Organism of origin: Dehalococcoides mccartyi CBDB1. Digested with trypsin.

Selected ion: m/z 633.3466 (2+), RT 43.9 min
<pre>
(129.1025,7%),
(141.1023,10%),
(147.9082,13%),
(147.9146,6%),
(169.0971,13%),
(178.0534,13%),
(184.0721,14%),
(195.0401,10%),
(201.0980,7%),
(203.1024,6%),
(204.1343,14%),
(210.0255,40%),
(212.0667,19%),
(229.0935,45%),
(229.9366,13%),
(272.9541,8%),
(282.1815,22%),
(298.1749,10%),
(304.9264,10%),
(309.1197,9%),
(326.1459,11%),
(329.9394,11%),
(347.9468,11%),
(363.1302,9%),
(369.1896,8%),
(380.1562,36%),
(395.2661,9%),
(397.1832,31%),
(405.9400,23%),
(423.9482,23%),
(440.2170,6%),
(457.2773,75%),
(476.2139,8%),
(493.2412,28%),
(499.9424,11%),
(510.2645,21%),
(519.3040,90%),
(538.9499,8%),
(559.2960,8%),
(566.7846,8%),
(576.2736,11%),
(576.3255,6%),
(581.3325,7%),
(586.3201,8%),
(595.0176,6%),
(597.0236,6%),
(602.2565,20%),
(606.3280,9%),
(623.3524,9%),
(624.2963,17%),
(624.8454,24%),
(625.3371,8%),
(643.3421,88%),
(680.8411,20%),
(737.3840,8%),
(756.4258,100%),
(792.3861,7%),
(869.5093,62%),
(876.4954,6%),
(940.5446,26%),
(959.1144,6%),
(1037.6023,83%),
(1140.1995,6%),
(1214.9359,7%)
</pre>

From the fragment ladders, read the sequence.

With m/z 633.3466 and charge 2+, the precursor has a neutral mass of 1264.679 Da.

y ladder, read from the C-terminal end, beginning with water plus a proton (19.018):
y2 204.1343: +185.1165 = possibly G + K
y? 457.2773: +253.1430 = possibly P + R
y? 586.3201: +129.0428 = E
y? 643.3421: +57.0220 = G
y? 756.4258: +113.0837 = L/I
y? 869.5093: +113.0835 = L/I
y? 940.5446: +71.0353 = A
y? 1037.6023: +97.0577 = P
Difference between MH+ and the last y ion: 228.08 = possibly M + P, or N + N

The b series is read from the N-terminus and starts from a proton (1.007):
b2 229.0935: +228.0862 = possibly M + P, or N + N
b3 326.1459: +97.0524 = P
b4 397.1832: +71.0373 = A
b5 510.2645: +113.0813 = L/I
b6 623.3524: +113.0879 = L/I

Together the steps give [228.0862 Da]PALLGE[253.1430 Da][185.1165 Da], with each open stretch written as its mass. L stands for leucine or isoleucine, which have the same mass.

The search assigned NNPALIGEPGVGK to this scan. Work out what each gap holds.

- NN: calculated 228.086, observed 228.0862
- PGV: calculated 253.143, observed 253.1430
- GK: calculated 185.116, observed 185.1165
Total: 1264.678 Da calculated, 1264.679 Da from the precursor.

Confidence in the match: confident, 99%
Peak identities: [(129.1025, "y1-H2O"), (141.1023, "internal PA-CO"), (169.0971, "internal PA"), (201.0980, "a2"), (204.1343, "y2"), (212.0667, "b2-NH3"), (229.0935, "b2"), (282.1815, "internal PAL"), (309.1197, "b3-NH3"), (326.1459, "b3"), (369.1896, "a4"), (380.1562, "b4-NH3"), (395.2661, "internal PALI"), (397.1832, "b4"), (457.2773, "y5"), (493.2412, "b5-NH3"), (510.2645, "b5"), (519.3040, "y11 2+"), (576.3255, "y12 2+"), (581.3325, "internal PALIGE"), (586.3201, "y6"), (606.3280, "b6-NH3"), (623.3524, "b6"), (625.3371, "y7-H2O"), (643.3421, "y7"), (756.4258, "y8"), (792.3861, "b8-NH3"), (869.5093, "y9"), (940.5446, "y10"), (1037.6023, "y11")]